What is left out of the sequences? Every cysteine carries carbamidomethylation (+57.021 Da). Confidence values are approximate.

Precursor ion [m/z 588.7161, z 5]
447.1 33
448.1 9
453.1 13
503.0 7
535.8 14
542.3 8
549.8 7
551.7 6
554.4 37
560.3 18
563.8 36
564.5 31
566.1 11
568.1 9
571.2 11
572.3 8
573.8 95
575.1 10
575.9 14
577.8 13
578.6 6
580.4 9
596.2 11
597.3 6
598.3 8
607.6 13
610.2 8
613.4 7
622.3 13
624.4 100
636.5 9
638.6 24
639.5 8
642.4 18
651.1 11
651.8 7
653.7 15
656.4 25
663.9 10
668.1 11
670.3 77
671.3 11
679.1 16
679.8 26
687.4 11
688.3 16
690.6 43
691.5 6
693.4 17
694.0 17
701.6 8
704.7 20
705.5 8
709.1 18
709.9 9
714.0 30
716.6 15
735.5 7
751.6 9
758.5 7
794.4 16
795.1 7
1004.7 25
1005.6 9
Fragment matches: none
Rank 1: no confident match
Measured neutral mass: 2938.544 Da

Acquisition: Protease for the digest: trypsin. Fragmentation method: CID. MS2 resolution: low (0.5 m/z tolerance).